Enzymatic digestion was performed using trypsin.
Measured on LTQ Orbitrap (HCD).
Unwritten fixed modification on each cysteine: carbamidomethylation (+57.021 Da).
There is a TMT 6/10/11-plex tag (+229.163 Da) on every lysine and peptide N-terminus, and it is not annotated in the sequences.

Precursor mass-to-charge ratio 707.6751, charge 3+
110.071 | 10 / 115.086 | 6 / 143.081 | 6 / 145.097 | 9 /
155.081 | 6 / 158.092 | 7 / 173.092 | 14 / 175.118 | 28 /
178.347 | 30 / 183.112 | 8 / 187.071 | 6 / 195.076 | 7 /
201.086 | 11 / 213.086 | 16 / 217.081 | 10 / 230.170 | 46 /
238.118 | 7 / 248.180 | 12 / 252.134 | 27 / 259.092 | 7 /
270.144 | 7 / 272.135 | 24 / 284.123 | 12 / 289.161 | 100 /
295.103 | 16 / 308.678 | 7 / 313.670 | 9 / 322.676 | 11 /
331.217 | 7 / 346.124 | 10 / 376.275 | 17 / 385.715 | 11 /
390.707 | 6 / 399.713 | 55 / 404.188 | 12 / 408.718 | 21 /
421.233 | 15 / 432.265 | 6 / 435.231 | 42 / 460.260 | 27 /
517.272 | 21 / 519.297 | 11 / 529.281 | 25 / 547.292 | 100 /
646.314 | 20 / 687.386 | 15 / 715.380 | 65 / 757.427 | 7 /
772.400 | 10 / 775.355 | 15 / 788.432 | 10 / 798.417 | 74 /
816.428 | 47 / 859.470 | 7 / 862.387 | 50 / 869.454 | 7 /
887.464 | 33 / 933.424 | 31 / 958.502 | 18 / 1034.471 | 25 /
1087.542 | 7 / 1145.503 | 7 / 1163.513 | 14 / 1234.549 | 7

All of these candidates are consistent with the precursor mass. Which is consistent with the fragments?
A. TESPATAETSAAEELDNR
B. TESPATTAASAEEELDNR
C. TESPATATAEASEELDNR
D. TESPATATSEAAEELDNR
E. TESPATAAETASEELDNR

Best fit: E
Matching the b and y ions to the spectrum gives 13 for A, 11 for B, 15 for C, 13 for D and 19 for E.

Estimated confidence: high, 99%
Peak assignments: internal AA-CO at 115.086, internal AA at 143.081, internal AT-CO at 145.097, internal AT-H2O at 155.081, y1-NH3 at 158.092, internal AT at 173.092, y1 at 175.118, internal AE at 201.086, internal ES at 217.081, whole tag at 230.170, internal PAT-H2O at 252.134, internal EE at 259.092, internal PAT at 270.144, y2-NH3 at 272.135, y2 at 289.161, b1 at 331.217, internal SEE at 346.124, y3 at 404.188, a2 at 432.265, b2 at 460.260, y4 at 517.272, a3 at 519.297, b3-H2O at 529.281, b3 at 547.292, y5 at 646.314, a5 at 687.386, b5 at 715.380, y6 at 775.355, a6 at 788.432, b6-H2O at 798.417, b6 at 816.428, a7 at 859.470, y7 at 862.387, b7-H2O at 869.454, b7 at 887.464, y8 at 933.424, b8 at 958.502, y9 at 1034.471, b9 at 1087.542, y10-H2O at 1145.503, y10 at 1163.513, y11 at 1234.549